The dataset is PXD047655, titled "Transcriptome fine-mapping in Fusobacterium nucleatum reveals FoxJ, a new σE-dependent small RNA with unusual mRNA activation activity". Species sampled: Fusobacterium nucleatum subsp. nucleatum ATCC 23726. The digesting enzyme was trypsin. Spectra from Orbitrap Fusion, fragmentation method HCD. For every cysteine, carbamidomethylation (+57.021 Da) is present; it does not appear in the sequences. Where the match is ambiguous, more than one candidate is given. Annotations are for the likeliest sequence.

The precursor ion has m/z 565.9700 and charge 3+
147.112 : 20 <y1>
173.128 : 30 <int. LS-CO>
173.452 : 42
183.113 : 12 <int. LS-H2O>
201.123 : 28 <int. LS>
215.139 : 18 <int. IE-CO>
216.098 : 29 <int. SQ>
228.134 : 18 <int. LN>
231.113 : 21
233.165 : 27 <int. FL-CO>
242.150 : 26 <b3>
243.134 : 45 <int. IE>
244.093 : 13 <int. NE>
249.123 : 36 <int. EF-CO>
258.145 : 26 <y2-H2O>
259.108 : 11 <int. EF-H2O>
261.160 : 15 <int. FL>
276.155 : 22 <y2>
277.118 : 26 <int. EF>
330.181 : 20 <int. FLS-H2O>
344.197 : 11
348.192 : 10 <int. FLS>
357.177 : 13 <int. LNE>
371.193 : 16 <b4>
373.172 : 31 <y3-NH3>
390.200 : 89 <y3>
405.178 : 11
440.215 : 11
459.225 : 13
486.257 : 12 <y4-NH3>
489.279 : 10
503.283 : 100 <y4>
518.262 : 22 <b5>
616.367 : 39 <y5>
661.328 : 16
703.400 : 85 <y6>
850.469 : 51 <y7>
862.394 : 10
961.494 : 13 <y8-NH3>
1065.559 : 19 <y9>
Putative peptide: GAIEFLSQFSILNEK (high)
Monoisotopic mass: 1694.8879 Da | Intensity explained: 86% | Bonds covered: 11 of 14 | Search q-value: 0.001 | Source protein: Methyltransferase domain protein (HMPREF0397_0624, D5RBN9) | Taxon: Fusobacterium nucleatum | Precursor neutral mass: 1694.888 Da